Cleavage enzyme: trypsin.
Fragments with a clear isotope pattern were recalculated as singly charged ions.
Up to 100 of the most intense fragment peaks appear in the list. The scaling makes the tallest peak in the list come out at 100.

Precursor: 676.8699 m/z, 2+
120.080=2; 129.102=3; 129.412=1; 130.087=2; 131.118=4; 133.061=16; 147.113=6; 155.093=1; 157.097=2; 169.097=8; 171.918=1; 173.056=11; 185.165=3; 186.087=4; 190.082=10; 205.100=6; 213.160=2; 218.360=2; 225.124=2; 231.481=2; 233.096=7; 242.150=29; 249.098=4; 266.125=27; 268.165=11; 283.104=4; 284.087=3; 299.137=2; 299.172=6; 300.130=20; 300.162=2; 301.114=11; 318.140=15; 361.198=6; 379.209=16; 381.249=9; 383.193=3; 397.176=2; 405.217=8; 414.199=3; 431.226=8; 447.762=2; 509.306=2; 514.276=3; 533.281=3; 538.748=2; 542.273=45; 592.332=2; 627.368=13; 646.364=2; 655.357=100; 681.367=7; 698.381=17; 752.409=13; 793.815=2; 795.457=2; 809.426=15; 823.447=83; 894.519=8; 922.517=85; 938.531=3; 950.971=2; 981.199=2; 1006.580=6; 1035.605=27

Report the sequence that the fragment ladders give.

Precursor record: m/z 676.8699 | charge 2+ | neutral mass 1351.725 Da.

y series | from C-terminus | start H2O + H+ (19.018):
y1 133.061: +114.043 = N
y2 190.082: +57.021 = G
y3 318.140: +128.058 = Q
y4 431.226: +113.086 = L/I
y? 698.381: +267.155 = an unresolved gap
Going from the last y ion to the whole peptide (MH+): 654.35 = an unresolved gap

The b ions, taken from the N-terminus, build up from a proton (1.007):
b2 266.125: +265.118 = tentatively H + Q, order unknown
b3 379.209: +113.084 = L/I
b4 542.273: +163.064 = Y
b5 655.357: +113.084 = L/I
b6 752.409: +97.052 = P
b7 823.447: +71.038 = A
b8 922.517: +99.070 = V
b9 1035.605: +113.088 = L/I
The last b ion falls 299.12 short of MH+ minus water, which corresponds to an unresolved gap

Reading, N- to C-terminus: {265.118}LYLPAVLQGN (unresolved stretches are given as masses). Read L as L or I.

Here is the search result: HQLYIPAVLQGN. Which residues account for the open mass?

265.118 = HQ (calculated 265.117)
Peptide mass: 1351.725 Da (calculated).

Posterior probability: 0.99
Labelled peaks:
- 133.06: y1
- 169.10: internal PA
- 173.06: y2-NH3
- 185.17: internal VL-CO
- 186.09: internal QG
- 190.08: y2
- 213.16: internal VL
- 242.15: internal QL
- 249.10: b2-NH3
- 266.13: b2
- 268.17: internal PAV
- 299.17: internal LQG
- 300.13: y3-H2O
- 301.11: y3-NH3
- 318.14: y3
- 361.20: b3-H2O
- 379.21: b3
- 381.25: internal IPAV
- 414.20: y4-NH3
- 431.23: y4
- 509.31: internal PAVLQ
- 514.28: a4
- 542.27: b4
- 655.36: b5
- 698.38: y7
- 752.41: b6
- 795.46: a7
- 823.45: b7
- 894.52: a8
- 922.52: b8
- 1035.61: b9